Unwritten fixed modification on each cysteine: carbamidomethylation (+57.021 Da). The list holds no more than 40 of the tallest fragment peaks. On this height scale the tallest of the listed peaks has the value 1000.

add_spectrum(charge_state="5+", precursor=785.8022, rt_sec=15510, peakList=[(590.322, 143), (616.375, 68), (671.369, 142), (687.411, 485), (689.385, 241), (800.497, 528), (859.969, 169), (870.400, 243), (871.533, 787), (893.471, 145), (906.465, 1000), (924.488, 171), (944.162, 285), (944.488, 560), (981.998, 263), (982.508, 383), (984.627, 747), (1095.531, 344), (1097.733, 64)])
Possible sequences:
#1 VFLTEVYNEIGGRQENLDEFTDEEILALANNLKK - 90%
Matched intensity: 85% | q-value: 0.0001 | Observed mass: 3923.975 Da | Residues whose order the peaks leave open: V1-E5, Y7-E9, G11-L17, F20-I25, N30-K34
Assigned peaks: b5 590.322, y5 616.375, b6-H2O 671.369, y6 687.411, b6 689.385, y7 800.497, y15++ 859.969, y8 871.533, y24+++ 906.465, y16++ 924.488, y25+++ 944.162, b17++ 981.998, b17++ isotope 982.508, y9 984.627, b9 1095.531

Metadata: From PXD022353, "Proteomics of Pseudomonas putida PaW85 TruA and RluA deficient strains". This one is from Pseudomonas putida KT2440. Sample details: strain: PaW85 (KT2440 isogenic); material: whole cells; genotype: wild type; medium: M9 glucose + casamino acids; time: mid-log phase. enzyme=trypsin. Tandem mass spectra were obtained on LTQ Orbitrap XL.